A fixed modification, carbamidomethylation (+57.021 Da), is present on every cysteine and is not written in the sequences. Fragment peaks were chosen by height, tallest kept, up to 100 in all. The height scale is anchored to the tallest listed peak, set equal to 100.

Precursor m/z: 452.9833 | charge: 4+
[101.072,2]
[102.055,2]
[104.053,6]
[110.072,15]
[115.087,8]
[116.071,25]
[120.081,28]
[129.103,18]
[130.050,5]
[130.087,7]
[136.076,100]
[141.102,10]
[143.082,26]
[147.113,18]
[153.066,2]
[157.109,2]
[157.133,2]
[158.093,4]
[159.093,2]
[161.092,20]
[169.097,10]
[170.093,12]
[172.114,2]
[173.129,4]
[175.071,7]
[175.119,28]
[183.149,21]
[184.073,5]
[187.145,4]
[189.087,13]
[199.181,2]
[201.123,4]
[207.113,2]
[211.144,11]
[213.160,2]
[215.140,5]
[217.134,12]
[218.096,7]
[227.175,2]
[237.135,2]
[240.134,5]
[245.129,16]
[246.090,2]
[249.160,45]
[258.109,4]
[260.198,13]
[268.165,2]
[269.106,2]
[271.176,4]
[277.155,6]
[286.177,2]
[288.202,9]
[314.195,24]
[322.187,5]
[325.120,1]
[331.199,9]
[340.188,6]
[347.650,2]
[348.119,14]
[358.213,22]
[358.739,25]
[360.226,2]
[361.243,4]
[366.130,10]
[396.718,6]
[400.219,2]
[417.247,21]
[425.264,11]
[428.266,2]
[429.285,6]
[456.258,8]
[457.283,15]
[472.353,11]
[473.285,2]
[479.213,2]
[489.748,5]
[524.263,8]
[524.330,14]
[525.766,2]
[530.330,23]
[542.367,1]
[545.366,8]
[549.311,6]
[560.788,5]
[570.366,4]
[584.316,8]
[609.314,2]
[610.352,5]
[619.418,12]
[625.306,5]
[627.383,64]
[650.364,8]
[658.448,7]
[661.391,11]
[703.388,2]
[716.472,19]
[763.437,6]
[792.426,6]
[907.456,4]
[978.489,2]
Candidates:
* DSYLLPAAADMHVHLR, confident
Monoisotopic mass: 1807.9039 Da
Mass error: +0.1 ppm
Protein: dihydroorotase (NCU04323, V5IMU0)
Protein positions: 51-66
Taxon: Neurospora crassa
Observed mass: 1807.904 Da
Fragment assignments:
- M immonium, 104.053
- H immonium, 110.072
- Y immonium, 136.076
- y_1-H2O, 157.109
- y_1-NH3, 158.093
- a_2, 175.071
- y_1, 175.119
- internal PAA, 240.134
- internal AAD, 258.109
- y_2-NH3, 271.176
- y_2, 288.202
- y_5 2+, 331.199
- b_3-H2O, 348.119
- b_3, 366.130
- y_6 2+, 396.718
- y_3, 425.264
- b_4, 479.213
- y_8 2+, 489.748
- y_4, 524.330
- y_10 2+, 560.788
- y_11 2+, 609.314
- y_5, 661.391
- y_6, 792.426
- y_7, 907.456
- y_8, 978.489

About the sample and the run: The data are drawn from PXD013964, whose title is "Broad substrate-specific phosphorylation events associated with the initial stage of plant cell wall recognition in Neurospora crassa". This one is from Neurospora crassa. Experimental condition: strain: FGSC 2489; genotype: wild type; medium: Vogel's salts, pre-grown on 2% sucrose; treatment: D-galacturonic acid + L-rhamnose; dose: 1 mM each; time: 2 minute. Digestion enzyme: trypsin. The peptides were measured on Q Exactive.